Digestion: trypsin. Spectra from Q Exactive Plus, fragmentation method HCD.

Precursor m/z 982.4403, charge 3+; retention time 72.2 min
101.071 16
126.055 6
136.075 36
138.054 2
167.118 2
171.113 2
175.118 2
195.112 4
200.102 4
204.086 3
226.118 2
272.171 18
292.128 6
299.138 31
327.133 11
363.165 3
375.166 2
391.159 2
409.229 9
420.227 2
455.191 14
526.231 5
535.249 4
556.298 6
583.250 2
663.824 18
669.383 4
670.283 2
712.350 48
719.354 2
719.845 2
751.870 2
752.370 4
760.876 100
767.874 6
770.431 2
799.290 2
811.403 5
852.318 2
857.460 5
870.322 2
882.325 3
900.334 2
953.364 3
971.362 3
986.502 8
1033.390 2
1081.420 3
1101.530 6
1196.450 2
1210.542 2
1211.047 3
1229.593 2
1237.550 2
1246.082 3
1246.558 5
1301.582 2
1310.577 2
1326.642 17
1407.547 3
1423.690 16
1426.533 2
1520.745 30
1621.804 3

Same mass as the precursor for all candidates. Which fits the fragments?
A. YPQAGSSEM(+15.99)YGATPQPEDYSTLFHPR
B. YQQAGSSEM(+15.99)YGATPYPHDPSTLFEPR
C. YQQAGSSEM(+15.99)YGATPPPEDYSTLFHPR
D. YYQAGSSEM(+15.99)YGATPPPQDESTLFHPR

Choice D, YYQAGSSEM(+15.99)YGATPPPQDESTLFHPR.

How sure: near certain
Peak assignments:
- 101.07: immonium Q
- 136.08: immonium Y
- 167.12: int(PP-CO)
- 175.12: y1
- 195.11: int(PP)
- 200.10: int(QA)
- 226.12: int(PQ)
- 272.17: y2
- 292.13: int(YQ)
- 299.14: a2
- 327.13: b2
- 363.17: int(YQA)
- 409.23: y3
- 420.23: y7-H2O(2+)
- 455.19: b3
- 526.23: b4
- 535.25: int(PPPQD)
- 556.30: y4
- 583.25: b5
- 663.82: y11(2+)
- 669.38: y5
- 670.28: b6
- 712.35: y12(2+)
- 751.87: y13-H2O(2+)
- 752.37: y13-NH3(2+)
- 760.88: y13(2+)
- 770.43: y6
- 811.40: y14(2+)
- 857.46: y7
- 986.50: y8
- 1033.39: b9
- 1101.53: y9
- 1196.45: b10
- 1210.54: y22(2+)
- 1211.05: y22(2+)+i
- 1229.59: y10
- 1237.55: y23-NH3(2+)
- 1301.58: y24-NH3(2+)
- 1326.64: y11
- 1407.55: b13-H2O
- 1423.69: y12
- 1520.75: y13
- 1621.80: y14